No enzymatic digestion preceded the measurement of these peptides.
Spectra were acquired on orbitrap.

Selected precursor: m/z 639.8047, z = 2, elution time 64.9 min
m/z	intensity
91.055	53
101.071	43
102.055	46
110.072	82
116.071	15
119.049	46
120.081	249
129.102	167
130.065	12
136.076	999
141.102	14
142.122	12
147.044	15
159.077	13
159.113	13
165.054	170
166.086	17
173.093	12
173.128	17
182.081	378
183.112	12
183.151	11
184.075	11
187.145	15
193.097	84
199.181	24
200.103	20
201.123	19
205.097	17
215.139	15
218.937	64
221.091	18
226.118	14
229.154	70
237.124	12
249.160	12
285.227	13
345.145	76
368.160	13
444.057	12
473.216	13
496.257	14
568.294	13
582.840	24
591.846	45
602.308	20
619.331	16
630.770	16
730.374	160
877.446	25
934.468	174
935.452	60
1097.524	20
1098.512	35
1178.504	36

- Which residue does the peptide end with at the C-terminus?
  Y, tyrosine.

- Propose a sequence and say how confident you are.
  KLDSSAQFGYY
Estimated confidence: very high, 99%

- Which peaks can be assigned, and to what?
  m/z 101.071: Imm-Q
m/z 120.081: Imm-F
m/z 136.076: Imm-Y
m/z 159.077: int SA
m/z 182.081: y1
m/z 193.097: int GY-CO
m/z 200.103: int AQ
m/z 205.097: int FG
m/z 221.091: int GY
m/z 345.145: y2
m/z 368.160: int FGY
m/z 602.308: b6
m/z 730.374: b7
m/z 877.446: b8
m/z 934.468: b9
m/z 1097.524: b10

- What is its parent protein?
  DNA mismatch repair protein Msh2 (MSH2, P43246), residues 512 to 522.

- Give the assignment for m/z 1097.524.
  m/z 1097.524 is assigned as b10, that is, the first 10 residues (KLDSSAQFGY), charge 1+.